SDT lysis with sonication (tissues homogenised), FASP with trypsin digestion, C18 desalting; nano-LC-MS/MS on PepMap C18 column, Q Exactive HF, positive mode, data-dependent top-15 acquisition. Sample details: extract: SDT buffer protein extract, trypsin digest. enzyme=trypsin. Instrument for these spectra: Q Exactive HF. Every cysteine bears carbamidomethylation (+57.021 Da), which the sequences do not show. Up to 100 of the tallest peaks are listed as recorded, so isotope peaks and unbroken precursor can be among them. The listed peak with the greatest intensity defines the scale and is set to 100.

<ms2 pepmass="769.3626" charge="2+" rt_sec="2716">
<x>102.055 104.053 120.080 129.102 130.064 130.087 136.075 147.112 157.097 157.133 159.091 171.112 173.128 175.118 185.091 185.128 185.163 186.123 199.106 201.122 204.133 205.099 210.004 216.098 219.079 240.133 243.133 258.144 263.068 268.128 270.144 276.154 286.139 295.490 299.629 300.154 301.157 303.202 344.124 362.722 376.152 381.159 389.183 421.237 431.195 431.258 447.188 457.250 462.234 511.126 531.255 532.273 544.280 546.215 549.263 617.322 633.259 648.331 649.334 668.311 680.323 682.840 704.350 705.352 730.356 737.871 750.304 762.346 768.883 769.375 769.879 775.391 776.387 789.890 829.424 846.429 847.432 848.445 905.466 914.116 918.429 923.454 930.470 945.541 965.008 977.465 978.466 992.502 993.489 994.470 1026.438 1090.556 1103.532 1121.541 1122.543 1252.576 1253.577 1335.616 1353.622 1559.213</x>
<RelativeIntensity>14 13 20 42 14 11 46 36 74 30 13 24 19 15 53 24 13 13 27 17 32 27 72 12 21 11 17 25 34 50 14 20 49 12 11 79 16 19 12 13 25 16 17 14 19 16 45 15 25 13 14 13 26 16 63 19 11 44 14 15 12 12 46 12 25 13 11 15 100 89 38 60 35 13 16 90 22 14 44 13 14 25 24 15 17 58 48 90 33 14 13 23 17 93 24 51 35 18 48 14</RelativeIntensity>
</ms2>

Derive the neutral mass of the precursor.
With 1.00728 as the proton mass, (m/z − 1.00728) × 2 = 1536.711 Da.

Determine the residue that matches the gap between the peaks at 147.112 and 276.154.
The residue mass of glutamate (E) is 129.043, which matches the gap of 129.042.

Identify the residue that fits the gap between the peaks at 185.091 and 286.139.
Gap: 101.048 | Match: threonine (T) | Residue mass: 101.048

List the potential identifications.
SPTMESGSIVSWEK, very high, 99%

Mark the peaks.
102.055: imm E | 104.053: imm M | 129.102: y(1)-H2O | 130.087: y(1)-NH3 | 147.112: y(1) | 157.097: a(2) | 159.091: imm W | 185.091: b(2) | 258.144: a(3) | 268.128: b(3)-H2O | 276.154: y(2) | 286.139: b(3) | 462.234: y(3) | 531.255: y(4)-H2O | 546.215: b(5) | 549.263: y(4) | 633.259: b(6) | 648.331: y(5) | 649.334: y(5) iso1 | 668.311: y(12)-H2O++ | 905.466: y(8) | 992.502: y(9) | 1103.532: y(10)-H2O | 1121.541: y(10) | 1122.543: y(10) iso1 | 1252.576: y(11) | 1253.577: y(11) iso1 | 1335.616: y(12)-H2O | 1353.622: y(12)